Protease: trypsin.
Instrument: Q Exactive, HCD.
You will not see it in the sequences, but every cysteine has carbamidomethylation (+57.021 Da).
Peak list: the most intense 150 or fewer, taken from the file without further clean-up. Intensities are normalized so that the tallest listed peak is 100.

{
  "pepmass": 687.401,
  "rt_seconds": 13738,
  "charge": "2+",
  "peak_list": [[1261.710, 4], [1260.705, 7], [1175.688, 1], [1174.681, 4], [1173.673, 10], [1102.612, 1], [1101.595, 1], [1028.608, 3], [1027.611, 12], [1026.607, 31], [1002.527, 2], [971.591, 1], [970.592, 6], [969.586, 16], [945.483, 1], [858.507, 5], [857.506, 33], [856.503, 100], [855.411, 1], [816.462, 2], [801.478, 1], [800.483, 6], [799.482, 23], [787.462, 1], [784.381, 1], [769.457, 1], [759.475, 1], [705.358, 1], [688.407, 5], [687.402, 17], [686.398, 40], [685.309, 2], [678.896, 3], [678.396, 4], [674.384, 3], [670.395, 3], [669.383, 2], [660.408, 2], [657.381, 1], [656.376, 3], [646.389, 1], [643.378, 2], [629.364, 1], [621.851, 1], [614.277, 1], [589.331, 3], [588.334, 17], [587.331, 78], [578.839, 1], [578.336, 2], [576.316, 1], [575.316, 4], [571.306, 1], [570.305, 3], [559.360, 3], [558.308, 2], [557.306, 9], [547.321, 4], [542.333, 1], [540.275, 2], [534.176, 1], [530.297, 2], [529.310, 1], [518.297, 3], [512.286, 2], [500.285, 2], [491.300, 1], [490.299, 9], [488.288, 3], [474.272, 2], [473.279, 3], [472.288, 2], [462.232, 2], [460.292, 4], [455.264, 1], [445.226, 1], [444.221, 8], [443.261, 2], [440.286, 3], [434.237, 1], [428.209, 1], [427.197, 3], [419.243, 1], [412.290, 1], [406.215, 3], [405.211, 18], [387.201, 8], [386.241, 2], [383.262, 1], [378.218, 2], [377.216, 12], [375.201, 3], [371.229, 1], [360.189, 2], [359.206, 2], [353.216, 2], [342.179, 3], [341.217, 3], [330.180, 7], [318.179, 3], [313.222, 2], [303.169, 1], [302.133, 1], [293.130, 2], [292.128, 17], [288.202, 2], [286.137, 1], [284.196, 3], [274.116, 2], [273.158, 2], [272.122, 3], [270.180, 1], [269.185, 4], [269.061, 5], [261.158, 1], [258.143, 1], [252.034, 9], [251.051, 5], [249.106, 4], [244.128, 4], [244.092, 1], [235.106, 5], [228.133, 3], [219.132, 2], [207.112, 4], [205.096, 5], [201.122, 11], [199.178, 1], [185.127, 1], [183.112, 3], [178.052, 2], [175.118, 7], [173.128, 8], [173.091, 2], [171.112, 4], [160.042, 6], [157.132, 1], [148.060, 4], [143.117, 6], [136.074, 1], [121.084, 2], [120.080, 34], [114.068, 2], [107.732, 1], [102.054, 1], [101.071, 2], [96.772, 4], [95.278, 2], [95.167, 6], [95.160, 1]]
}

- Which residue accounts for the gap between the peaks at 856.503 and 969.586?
  Gap 113.083: leucine or isoleucine (L/I), residue mass 113.084.

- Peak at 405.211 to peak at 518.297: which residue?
  Observed 113.086, residue mass 113.084, matched to leucine or isoleucine (L/I).

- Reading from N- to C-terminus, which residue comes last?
  Arginine, i.e. R.

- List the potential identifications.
    ISFGLGLVPAMLR (0.99)

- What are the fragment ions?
  - 120.080: F immonium
- 121.084: F immonium 13C
- 143.117: int(GL-CO)
- 171.112: int(GL)
- 173.128: a2
- 175.118: y1
- 183.112: b2-H2O
- 201.122: b2
- 205.096: int(FG)
- 207.112: int(SF-CO)
- 228.133: int(GLG)
- 235.106: int(SF)
- 270.180: int(GLV)
- 274.116: int(SFG-H2O)
- 284.196: int(LGL)
- 288.202: y2
- 292.128: int(SFG)
- 293.130: int(SFG) 13C
- 318.179: int(FGL)
- 330.180: b3-H2O
- 341.217: int(GLGL)
- 375.201: int(FGLG)
- 377.216: a4
- 378.218: a4 13C
- 383.262: int(LGLV)
- 387.201: b4-H2O
- 405.211: b4
- 406.215: b4 13C
- 419.243: y3
- 490.299: a5
- 491.300: a5 13C
- 500.285: b5-H2O
- 518.297: b5
- 547.321: a6
- 557.306: b6-H2O
- 558.308: b6-H2O 13C
- 570.305: y5-NH3
- 571.306: y5-NH3 13C
- 575.316: b6
- 576.316: b6 13C
- 587.331: y5
- 588.334: y5 13C
- 621.851: y12-H2O++
- 670.395: b7-H2O
- 678.396: p-H2O++
- 678.896: p-H2O++ 13C
- 687.402: p++
- 759.475: a8
- 769.457: b8-H2O
- 787.462: b8
- 799.482: y7
- 800.483: y7 13C
- 856.503: y8
- 857.506: y8 13C
- 858.507: y8 13C2
- 969.586: y9
- 970.592: y9 13C
- 971.591: y9 13C2
- 1026.607: y10
- 1027.611: y10 13C
- 1028.608: y10 13C2
- 1173.673: y11
- 1174.681: y11 13C
- 1175.688: y11 13C2
- 1260.705: y12
- 1261.710: y12 13C

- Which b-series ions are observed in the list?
  b2, b4, b5, b6 and b8.